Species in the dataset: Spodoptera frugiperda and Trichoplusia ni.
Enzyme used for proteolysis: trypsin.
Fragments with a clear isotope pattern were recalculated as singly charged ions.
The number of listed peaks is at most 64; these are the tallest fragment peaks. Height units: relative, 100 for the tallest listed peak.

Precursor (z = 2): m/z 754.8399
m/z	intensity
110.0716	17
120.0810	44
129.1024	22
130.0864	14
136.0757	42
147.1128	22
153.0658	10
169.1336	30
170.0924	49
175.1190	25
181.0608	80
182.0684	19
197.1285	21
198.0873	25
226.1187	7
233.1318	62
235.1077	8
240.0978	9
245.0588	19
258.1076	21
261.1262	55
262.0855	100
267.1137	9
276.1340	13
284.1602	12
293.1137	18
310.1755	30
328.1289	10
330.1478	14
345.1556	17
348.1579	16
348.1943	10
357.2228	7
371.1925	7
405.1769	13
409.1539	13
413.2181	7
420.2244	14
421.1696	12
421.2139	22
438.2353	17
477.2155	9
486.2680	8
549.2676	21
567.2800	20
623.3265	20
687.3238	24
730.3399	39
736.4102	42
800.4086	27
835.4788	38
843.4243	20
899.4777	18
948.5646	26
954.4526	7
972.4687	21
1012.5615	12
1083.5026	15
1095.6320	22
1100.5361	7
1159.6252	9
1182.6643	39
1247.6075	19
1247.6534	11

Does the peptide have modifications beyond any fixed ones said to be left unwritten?
Yes. Mods: oxidation on M2.

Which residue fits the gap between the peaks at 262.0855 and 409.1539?
Taking the difference yields 147.0684, in agreement with phenylalanine (F), residue mass 147.0684.

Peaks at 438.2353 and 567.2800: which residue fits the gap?
Between the peaks lies a gap of 129.0447, matching glutamate (E), for which the residue mass is 129.0426.

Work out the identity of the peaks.
147.1128 [y1+ +K], 310.1755 [y2+ +Y], 438.2353 [y3+ +Q], 567.2800 [y4+ +E], 730.3399 [y5+ +Y], 843.4243 [y6+ +I], 972.4687 [y7+ +E], 1100.5361 [y8+ +Q], 262.0855 [b2+ +NM(ox)], 409.1539 [b3+ +F], 129.1024 [y1-H2O+], 130.0864 [y1-NH3+], 420.2244 [y3-H2O+], 549.2676 [y4-H2O+], 954.4526 [y7-H2O+], 1083.5026 [y8-NH3+], 198.0873 [b2-CH4SO+], 245.0588 [b2-NH3+], 345.1556 [b3-CH4SO+], 371.1925 [internal-QEI], 405.1769 [internal-FQE], 421.1696 [internal-YEQ], 120.0810 [imm F], 136.0757 [imm Y]

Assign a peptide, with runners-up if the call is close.
1. NM(ox)FQEIYEQYK (confidence 99%)

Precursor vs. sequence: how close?
Theoretical m/z 754.8399; mass error -0.1 ppm.

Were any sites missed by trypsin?
No, none.